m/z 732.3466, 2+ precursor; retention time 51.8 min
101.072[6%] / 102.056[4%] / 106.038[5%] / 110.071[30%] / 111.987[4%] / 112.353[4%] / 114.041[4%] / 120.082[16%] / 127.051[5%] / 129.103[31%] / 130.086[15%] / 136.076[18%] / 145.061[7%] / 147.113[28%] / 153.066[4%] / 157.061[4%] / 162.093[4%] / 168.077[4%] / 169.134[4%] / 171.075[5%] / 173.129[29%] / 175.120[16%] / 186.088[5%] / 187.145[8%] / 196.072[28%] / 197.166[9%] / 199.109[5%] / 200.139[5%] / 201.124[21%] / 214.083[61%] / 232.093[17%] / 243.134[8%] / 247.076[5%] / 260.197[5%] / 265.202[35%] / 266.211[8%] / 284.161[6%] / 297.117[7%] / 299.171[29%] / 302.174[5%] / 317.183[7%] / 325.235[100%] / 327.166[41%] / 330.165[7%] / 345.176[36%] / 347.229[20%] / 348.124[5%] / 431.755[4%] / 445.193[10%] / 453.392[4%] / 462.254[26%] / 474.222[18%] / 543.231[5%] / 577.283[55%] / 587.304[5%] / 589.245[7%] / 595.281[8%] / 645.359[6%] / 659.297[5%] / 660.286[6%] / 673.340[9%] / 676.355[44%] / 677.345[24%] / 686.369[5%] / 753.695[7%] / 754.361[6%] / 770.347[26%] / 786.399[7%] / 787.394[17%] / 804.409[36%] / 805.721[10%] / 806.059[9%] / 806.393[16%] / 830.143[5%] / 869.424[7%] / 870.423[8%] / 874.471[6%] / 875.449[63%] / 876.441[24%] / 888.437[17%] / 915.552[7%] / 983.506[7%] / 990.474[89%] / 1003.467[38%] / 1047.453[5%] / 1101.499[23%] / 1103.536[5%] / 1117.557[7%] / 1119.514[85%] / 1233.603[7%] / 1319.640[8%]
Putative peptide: [Carbamyl]-TSLEDAQVDDSIK
Assignment confidence: 0.99
Chemical formula: C59H98N16O27; Theoretical neutral mass: 1462.6787 Da; Error: -0.1 ppm; Protein: Zinc finger protein 106 (ZNF106, Q9H2Y7); Protein positions: 672-684
Fragment matches: y1 = 147.11 | y2 = 260.20 | y3 = 347.23 | y4 = 462.25 | y5 = 577.28 | y6 = 676.36 | y7 = 804.41 | y8 = 875.45 | y9 = 990.47 | y10 = 1119.51 | y12 = 1319.64 | b1 = 145.06 | b2 = 232.09 | b3 = 345.18 | b4 = 474.22 | b5 = 589.25 | b6 = 660.29 | y1-H2O = 129.10 | y1-NH3 = 130.09 | y6-NH3++ = 330.17 | y7-H2O = 786.40 | y7-NH3 = 787.39 | y10-H2O = 1101.50 | b2-H2O = 214.08 | b3-H2O = 327.17 | a3 = 317.18 | internal SL-CO = 173.13 | internal SL = 201.12 | internal LE = 243.13 | internal AQV = 299.17 | internal SLED = 445.19 | immonium Q = 101.07 | immonium E = 102.06

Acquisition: Species: Homo sapiens. Experimental condition: strain: U2OS; treatment: hydroxyurea; time: 2 h; extract: His10-SUMO-2 conjugate purification (denaturing). Digestion: trypsin. The technique used to fragment the peptides was HCD.